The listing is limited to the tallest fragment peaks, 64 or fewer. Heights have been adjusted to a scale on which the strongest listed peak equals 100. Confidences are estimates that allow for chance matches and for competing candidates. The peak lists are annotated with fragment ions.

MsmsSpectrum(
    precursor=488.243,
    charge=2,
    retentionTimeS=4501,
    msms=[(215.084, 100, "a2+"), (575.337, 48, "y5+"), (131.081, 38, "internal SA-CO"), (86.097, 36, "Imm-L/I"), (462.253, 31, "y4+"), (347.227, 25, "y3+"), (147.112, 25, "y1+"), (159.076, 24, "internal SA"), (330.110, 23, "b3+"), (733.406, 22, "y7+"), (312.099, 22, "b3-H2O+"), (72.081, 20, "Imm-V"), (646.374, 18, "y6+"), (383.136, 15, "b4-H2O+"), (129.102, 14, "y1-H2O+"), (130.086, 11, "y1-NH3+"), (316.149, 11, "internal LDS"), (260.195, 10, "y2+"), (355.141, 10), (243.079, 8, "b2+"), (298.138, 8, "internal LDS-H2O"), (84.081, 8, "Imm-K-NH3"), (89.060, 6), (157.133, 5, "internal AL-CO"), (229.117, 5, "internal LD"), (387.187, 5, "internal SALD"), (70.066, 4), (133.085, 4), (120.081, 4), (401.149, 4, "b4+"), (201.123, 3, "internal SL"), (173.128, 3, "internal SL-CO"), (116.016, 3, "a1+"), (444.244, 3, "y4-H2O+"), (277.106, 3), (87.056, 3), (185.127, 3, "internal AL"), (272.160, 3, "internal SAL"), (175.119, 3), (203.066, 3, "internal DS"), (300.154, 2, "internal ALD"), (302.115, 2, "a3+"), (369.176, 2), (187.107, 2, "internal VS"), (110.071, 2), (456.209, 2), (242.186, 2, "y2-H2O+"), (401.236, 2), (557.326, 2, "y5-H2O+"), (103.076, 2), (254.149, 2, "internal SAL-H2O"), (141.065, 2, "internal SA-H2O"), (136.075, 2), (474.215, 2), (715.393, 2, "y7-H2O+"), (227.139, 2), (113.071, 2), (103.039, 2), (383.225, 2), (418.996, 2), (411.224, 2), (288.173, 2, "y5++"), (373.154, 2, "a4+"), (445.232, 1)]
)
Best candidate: C[+39.9949]VSALDSLK - 75%
Measured neutral mass: 974.471 Da

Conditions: The sample was taken from Nitrospira moscoviensis. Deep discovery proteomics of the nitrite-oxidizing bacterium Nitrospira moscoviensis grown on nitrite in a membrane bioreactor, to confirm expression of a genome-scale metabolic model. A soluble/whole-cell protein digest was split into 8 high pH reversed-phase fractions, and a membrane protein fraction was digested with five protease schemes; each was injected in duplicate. The sample: run type: fraction series; strain: M-1; genome: NZ_CP011801.1; material: cells; medium: NOB mineral salts medium with nitrite; setting: membrane bioreactor, steady state; extract: soluble protein fraction, high pH reversed-phase fractionated; fraction: high pH fraction 6. Proteolysis was carried out with trypsin. Data were collected on Q Exactive.